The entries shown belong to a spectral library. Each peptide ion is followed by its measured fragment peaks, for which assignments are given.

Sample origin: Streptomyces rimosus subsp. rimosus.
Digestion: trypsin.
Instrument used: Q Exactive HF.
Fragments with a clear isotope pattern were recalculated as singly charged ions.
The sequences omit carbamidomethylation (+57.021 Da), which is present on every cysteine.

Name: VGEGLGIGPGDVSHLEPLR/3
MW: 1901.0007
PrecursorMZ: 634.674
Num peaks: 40
136.0761 5
143.1184 10 int. GL-CO
157.0977 9 b2
169.1340 5
171.1134 9 int. GL
175.1196 12 y1
187.0720 10 int. GE
228.1349 5 int. GLG
244.0935 15 int. GEG
270.1091 5 int. PGD
286.1396 4 b3
326.1719 5
327.1318 7 int. GPGD
329.1830 8
343.1619 5 b4
357.1778 5 int. GEGL
385.2569 22 y3
411.2243 5
428.2526 9
514.3008 10 y4
586.3704 5
627.3853 14 y5
706.3652 4
764.4451 19 y6
829.5001 7
851.4760 32 y7
892.4197 6
894.4626 5
950.5451 16 y8
1065.5732 8 y9
1120.5604 7 b13-H2O
1122.5927 15 y10
1202.6910 15
1219.6465 48 y11
1241.6344 4
1258.6539 6 y12-H2O
1266.6893 12
1276.6685 100 y12
1389.7502 7 y13
1446.7726 21 y14
How sure: very high, 99%

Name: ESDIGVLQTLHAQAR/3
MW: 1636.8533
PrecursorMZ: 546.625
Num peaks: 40
120.0813 9
129.1028 7
130.0856 2
136.0762 6
147.1132 4
155.0810 2
157.1339 3
159.1133 3
173.0918 2
175.1195 17 y1
183.1494 4
185.1285 2
185.1646 2
187.1075 2
187.1447 4
191.0832 3
197.1285 2
201.1243 6
215.1393 3
217.1369 4
228.1340 3
242.1492 2
445.2545 4 y4
490.2724 3
529.2834 9
548.3150 6
582.3138 5 y5
617.3472 2
695.3978 4 y6
794.4658 3
796.4437 8 y7
833.4225 3
848.4467 4
907.4840 4 y8-NH3
924.4946 3
1037.5919 8 y9
1093.6017 100
1175.6671 2 y11-H2O
1193.6885 3 y11
1314.7107 3
How sure: very high, 99%